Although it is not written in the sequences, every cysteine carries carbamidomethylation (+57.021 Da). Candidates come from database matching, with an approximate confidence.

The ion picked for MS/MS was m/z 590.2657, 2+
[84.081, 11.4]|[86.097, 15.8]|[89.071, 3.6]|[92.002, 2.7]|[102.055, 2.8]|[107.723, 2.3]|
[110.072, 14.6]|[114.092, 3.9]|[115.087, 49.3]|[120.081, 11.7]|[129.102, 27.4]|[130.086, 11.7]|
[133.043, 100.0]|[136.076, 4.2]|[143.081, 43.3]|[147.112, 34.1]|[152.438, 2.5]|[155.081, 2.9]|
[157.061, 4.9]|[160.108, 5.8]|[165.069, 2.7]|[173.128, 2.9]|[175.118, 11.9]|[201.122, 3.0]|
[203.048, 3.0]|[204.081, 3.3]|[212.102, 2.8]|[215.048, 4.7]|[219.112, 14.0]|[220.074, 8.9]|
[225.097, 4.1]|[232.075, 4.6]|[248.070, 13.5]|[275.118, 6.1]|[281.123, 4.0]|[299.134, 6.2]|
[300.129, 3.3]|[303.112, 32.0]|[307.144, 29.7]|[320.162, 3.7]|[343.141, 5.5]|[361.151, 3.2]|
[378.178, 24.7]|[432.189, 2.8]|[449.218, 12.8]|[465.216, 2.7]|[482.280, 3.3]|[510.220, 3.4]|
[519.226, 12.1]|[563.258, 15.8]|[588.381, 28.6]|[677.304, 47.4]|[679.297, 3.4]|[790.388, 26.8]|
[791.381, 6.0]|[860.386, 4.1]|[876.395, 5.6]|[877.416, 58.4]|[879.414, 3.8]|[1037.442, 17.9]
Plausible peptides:
1) AACSLNNAACK: firm
Modifications: only the fixed ones | Observed mass: 1178.517 Da | Order not fixed by the main ion series: none
Fragment ions: 84.081 -> imm. K-NH3, 86.097 -> imm. L/I, 115.087 -> a2, 129.102 -> y1-H2O, 130.086 -> y1-NH3, 133.043 -> imm. C(cam), 143.081 -> b2, 147.112 -> y1, 173.128 -> int. SL-CO, 201.122 -> int. SL, 204.081 -> int. AC-CO, 220.074 -> int. CS-CO, 232.075 -> int. AC, 248.070 -> int. CS, 275.118 -> a3, 300.129 -> int. NNA, 303.112 -> b3, 307.144 -> y2, 361.151 -> y3-NH3, 378.178 -> y3, 432.189 -> y4-NH3, 449.218 -> y4, 510.220 -> y9-H2O++, 519.226 -> y9++, 563.258 -> y5, 677.304 -> y6, 790.388 -> y7, 860.386 -> y8-NH3, 877.416 -> y8, 1037.442 -> y9

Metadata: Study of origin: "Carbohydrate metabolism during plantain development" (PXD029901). This sample is of Musa AAB Group origin. Conditions of this sample: material: fruit pulp; extract: phenol extraction, ammonium acetate precipitation, tryptic digest. Peptides were produced with trypsin as the protease. MS/MS acquired on Q Exactive.